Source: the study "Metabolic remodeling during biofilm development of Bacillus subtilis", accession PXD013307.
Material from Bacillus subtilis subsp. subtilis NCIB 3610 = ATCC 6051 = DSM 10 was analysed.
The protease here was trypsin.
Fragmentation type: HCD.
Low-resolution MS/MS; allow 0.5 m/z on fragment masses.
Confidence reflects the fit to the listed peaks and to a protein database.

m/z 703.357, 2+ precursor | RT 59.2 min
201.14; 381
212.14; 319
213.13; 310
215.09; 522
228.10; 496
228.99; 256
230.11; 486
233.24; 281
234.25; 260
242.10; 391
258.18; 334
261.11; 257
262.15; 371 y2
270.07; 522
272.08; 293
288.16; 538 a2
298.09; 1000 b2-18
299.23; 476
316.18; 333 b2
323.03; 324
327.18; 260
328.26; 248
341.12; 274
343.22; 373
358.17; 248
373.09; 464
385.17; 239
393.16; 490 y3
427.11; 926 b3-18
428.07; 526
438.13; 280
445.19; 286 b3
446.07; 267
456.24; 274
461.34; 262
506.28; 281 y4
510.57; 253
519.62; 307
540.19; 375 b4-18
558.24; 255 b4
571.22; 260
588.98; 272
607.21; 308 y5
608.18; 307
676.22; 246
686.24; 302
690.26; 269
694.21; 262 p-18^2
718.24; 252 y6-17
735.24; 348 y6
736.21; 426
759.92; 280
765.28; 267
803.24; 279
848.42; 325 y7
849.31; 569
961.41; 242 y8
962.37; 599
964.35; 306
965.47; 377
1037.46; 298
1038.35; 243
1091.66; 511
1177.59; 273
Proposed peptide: EWELLQTIMDK - near certain
Chemical formula: C63H100N14O20S | Theoretical neutral mass: 1404.6959 Da | Matched intensity: 29% | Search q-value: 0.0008 | Source protein: Putative binding protein YtlA (ytlA, C0SP84) | Position in protein: 298-308 | Organism: Bacillus subtilis | Neutral mass: 1404.699 Da | Stretches of unproven order: E1-W2, D10-K11